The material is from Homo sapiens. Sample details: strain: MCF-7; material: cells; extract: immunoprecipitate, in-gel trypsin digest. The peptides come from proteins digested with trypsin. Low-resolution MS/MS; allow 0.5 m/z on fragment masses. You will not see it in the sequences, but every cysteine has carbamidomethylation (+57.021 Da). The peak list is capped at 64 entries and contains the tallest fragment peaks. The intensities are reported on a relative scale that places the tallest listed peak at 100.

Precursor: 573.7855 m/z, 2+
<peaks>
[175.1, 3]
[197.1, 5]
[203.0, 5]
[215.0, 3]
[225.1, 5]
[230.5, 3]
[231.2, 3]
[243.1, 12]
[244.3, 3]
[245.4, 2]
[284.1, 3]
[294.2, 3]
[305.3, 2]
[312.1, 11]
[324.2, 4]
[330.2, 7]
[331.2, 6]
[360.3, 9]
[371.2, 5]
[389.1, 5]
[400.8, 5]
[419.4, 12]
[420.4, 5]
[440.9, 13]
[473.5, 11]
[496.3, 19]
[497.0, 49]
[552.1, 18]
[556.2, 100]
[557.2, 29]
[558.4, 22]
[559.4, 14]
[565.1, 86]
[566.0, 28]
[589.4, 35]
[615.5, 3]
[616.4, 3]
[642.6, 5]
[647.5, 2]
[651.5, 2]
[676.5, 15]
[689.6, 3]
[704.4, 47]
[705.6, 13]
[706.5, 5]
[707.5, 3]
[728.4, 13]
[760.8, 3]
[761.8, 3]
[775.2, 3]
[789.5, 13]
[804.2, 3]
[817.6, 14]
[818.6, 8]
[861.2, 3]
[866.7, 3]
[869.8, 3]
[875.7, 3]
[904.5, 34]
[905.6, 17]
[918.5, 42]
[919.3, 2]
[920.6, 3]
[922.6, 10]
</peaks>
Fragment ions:
- 225.1: b2-H2O
- 243.1: b2
- 305.3: y3
- 312.1: b3-H2O
- 330.2: b3
- 419.4: y5
- 496.3: y11++
- 565.1: p-H2O++
- 589.4: y7
- 704.4: y8
- 705.6: y8 iso1
- 728.4: b7
- 817.6: y9
- 818.6: y9 iso1
- 904.5: y10
- 905.6: y10 iso1
Plausible peptides:
#1 (+26.02)-ESSLDGLGGTGK (prob. 80%)
Neutral mass: 1145.556 Da